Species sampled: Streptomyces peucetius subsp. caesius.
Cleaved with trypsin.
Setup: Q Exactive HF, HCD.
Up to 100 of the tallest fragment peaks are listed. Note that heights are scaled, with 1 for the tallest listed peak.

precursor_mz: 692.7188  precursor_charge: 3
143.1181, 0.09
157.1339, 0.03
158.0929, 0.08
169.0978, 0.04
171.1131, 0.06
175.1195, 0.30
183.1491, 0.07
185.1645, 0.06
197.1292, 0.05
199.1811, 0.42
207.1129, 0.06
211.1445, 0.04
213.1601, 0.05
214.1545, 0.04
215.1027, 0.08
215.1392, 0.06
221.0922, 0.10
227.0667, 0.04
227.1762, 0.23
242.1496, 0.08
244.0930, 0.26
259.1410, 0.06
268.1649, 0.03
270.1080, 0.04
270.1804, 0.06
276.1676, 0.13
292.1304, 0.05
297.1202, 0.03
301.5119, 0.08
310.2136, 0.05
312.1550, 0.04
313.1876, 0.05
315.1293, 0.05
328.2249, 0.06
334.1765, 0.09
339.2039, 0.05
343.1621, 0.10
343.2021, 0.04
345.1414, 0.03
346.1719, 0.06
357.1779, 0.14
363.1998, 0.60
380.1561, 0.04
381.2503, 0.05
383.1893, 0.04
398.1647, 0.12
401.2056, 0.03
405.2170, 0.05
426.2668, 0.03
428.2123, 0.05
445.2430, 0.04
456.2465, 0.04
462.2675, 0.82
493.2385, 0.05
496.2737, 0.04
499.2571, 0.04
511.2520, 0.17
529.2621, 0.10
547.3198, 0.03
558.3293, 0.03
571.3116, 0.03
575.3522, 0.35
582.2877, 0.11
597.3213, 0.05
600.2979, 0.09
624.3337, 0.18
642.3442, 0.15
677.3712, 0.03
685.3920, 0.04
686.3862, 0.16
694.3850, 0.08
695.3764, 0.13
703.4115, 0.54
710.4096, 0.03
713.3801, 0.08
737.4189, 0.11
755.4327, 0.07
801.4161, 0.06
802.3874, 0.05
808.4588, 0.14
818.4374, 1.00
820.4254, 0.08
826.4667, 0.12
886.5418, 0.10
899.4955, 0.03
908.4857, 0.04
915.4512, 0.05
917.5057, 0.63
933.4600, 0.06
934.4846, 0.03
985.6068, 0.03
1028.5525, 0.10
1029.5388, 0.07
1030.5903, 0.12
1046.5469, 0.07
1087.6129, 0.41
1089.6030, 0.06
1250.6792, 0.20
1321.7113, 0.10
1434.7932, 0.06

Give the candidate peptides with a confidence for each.
ILTADGALAYGLVDQIVSTR [high, 99%]

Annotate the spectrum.
143.1181  internal-GL-CO
158.0929  y(1)-NH3+
171.1131  internal-GL
175.1195  y(1)+
185.1645  internal-LV-CO
197.1292  internal-LT-H2O
199.1811  a(2)+
213.1601  internal-LV
214.1545  internal-QI-CO
215.1027  internal-VD
215.1392  internal-LT
221.0922  internal-YG
227.1762  b(2)+
242.1496  internal-QI
244.0930  internal-DQ
259.1410  y(2)-NH3+
270.1804  internal-GLV
276.1676  y(2)+
292.1304  internal-AYG
310.2136  b(3)-H2O+
313.1876  internal-GALA
315.1293  internal-ADGA
328.2249  b(3)+
334.1765  internal-YGL
343.1621  internal-VDQ
343.2021  y(6)-H2O++
345.1414  internal-TADG
346.1719  y(3)-NH3+
357.1779  internal-DQI
363.1998  y(3)+
381.2503  b(4)-H2O+
401.2056  y(7)-NH3++
405.2170  internal-LAYG
445.2430  y(4)-NH3+
456.2465  internal-LVDQ
462.2675  y(4)+
496.2737  b(5)-H2O+
558.3293  y(5)-NH3+
571.3116  b(6)+
575.3522  y(5)+
624.3337  b(7)-H2O+
642.3442  b(7)+
686.3862  y(6)-NH3+
703.4115  y(6)+
737.4189  b(8)-H2O+
755.4327  b(8)+
801.4161  y(7)-NH3+
808.4588  b(9)-H2O+
818.4374  y(7)+
826.4667  b(9)+
899.4955  y(8)-H2O+
917.5057  y(8)+
1028.5525  b(11)-H2O+
1030.5903  y(9)+
1046.5469  b(11)+
1087.6129  y(10)+
1250.6792  y(11)+
1321.7113  y(12)+
1434.7932  y(13)+

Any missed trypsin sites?
No, none.